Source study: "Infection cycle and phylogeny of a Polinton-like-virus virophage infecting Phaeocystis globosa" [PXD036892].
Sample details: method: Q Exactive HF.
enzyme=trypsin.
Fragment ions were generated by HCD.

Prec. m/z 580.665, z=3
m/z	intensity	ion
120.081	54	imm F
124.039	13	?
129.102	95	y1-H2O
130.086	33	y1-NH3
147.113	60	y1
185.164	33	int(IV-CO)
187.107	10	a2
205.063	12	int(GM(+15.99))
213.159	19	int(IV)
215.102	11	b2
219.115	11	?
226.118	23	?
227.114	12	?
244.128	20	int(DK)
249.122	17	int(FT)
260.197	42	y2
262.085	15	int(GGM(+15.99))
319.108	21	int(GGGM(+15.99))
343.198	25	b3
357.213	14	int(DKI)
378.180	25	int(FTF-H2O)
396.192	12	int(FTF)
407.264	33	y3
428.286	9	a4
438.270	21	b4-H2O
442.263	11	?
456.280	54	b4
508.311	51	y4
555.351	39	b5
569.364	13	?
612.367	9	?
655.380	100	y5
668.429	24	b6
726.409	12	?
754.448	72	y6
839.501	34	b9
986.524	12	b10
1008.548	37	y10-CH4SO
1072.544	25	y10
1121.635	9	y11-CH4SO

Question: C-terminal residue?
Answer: K, lysine.

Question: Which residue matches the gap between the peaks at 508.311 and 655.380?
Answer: Observed difference: 147.069. Matching residue: phenylalanine (F). Residue mass: 147.068.

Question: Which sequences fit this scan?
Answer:
  VDKIVIGGGM(+15.99)VFTFLK [near certain, 99%]